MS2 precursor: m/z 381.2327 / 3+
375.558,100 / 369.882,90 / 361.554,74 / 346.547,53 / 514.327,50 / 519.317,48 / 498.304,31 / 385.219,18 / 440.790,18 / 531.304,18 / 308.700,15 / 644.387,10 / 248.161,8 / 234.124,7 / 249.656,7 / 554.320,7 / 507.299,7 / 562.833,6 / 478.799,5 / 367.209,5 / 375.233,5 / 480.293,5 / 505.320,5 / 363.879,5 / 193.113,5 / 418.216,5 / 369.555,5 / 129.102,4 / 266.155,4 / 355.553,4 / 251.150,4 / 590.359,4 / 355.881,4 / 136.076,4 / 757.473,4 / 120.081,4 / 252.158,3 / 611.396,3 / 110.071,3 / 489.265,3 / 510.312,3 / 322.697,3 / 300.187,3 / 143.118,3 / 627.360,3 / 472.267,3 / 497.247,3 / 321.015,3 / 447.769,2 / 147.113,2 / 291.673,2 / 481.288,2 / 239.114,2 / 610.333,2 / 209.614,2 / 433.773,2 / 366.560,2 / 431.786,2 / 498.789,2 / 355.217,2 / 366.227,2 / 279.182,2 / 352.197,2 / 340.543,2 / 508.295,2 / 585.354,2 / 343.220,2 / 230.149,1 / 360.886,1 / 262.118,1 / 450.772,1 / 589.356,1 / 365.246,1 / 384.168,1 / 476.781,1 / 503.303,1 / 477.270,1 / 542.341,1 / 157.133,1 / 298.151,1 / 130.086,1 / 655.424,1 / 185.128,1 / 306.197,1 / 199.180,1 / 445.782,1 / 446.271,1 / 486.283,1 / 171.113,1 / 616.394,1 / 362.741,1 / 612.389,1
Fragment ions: 147.113 y1 +K; 248.161 y2 +T; 385.219 y3 +H; 193.113 y3²⁺; 498.304 y4 +L; 249.656 y4²⁺; 306.197 y5²⁺ +I; 362.741 y6²⁺ +L; 440.790 y7²⁺ +R; 514.327 y8²⁺ +F; 343.220 y8³⁺; 262.118 b2 +NF; 418.216 b3 +R; 209.614 b3²⁺; 531.304 b4 +L; 266.155 b4²⁺; 644.387 b5 +I; 322.697 b5²⁺; 757.473 b6 +L; 447.769 b7²⁺ +H; 129.102 y1-H2O; 130.086 y1-NH3; 230.149 y2-H2O; 367.209 y3-H2O; 480.293 y4-H2O; 431.786 y7-H2O²⁺; 505.320 y8-H2O²⁺; 627.360 b5-NH3; 234.124 a2; 616.394 a5; 375.233 p-H2O³⁺; 375.558 p-NH3³⁺; 239.114 int. HT; 251.150 int. LH; 352.197 int. LHT; 110.071 imm(H); 120.081 imm(F)
ID: NFRLILHTK
Chance of being right: 99%
Mods: none
Chemical formula: C53H88N16O12
Matched intensity: 46%
Backbone bonds with an ion: 8 of 8
Residues whose order the peaks leave open: none

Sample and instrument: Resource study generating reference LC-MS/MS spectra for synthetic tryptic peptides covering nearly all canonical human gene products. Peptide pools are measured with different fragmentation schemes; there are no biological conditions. Sample details: run type: standard. The data were collected using HCD fragmentation. No biological sample was used; the peptides were synthesised.